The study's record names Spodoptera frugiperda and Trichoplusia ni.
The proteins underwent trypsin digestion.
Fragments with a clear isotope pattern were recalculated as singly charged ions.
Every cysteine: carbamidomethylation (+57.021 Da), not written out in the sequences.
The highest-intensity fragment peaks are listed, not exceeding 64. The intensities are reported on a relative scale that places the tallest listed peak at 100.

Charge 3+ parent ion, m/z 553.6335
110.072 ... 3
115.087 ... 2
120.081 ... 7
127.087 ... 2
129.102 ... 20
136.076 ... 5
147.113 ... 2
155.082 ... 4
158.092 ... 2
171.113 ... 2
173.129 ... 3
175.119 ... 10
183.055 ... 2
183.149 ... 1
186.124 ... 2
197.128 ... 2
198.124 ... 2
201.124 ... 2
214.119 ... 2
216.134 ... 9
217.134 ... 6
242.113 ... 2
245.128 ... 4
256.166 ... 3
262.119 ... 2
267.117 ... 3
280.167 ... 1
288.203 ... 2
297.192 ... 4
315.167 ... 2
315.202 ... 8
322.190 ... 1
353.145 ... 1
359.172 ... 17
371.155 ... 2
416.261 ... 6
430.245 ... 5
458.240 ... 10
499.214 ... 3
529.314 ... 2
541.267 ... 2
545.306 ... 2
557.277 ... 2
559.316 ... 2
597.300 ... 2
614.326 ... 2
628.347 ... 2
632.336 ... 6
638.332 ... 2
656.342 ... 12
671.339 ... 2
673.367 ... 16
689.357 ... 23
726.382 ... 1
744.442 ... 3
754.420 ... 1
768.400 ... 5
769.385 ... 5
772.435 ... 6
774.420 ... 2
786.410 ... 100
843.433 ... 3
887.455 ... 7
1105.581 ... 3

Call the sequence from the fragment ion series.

The neutral mass is 1657.879 Da for the 3+ precursor at m/z 553.6335.

y ladder, starting at 19.018 for water plus a proton, read from the C-terminus:
y1 175.119: +156.101 = R
y2 288.203: +113.084 = L/I
y3 416.261: +128.058 = Q
y4 545.306: +129.045 = E
y5 632.336: +87.030 = S
y6 689.357: +57.021 = G
y7 786.410: +97.053 = P
y8 887.455: +101.045 = T
From the final y ion to the whole peptide (MH+): 771.43 = residues not identified by this step

b ladder, starting at 1.007 for a proton, read from the N-terminus:
b2 216.134: +215.127 = a gap that could be K + S
b3 315.202: +99.068 = V
b ion 673.367: +358.165 = residues not identified by this step
b ion 772.435: +99.068 = V

Putting the steps together: [gap 215.127]V[gap 358.165]VTPGSEQLR. This is not a full sequence. Read L as L or I.

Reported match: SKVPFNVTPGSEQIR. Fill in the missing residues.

215.127: SK, 215.127 by calculation
358.165: PFN, 358.164 by calculation
The peptide's calculated mass is 1657.879 Da.

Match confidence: secure
Ions assigned: imm(F) at 120.08 | internal PG-CO at 127.09 | internal PG at 155.08 | y1-NH3 at 158.09 | internal VT-CO at 173.13 | y1 at 175.12 | internal NV-CO at 186.12 | internal VP at 197.13 | b2-H2O at 198.12 | internal VT at 201.12 | internal NV at 214.12 | b2 at 216.13 | internal PF-CO at 217.13 | internal PGS at 242.11 | internal PF at 245.13 | internal FN at 262.12 | b5 2+ at 280.17 | y2 at 288.20 | b3-H2O at 297.19 | internal NVT at 315.17 | b3 at 315.20 | internal PFN at 359.17 | internal PGSE at 371.16 | y3 at 416.26 | internal VPFN at 458.24 | internal PGSEQ at 499.21 | y4 at 545.31 | y5-H2O at 614.33 | y5 at 632.34 | b6-NH3 at 656.34 | b6 at 673.37 | y6 at 689.36 | a7 at 744.44 | b7-H2O at 754.42 | y7-H2O at 768.40 | y7-NH3 at 769.39 | b7 at 772.44 | y7 at 786.41 | y8 at 887.46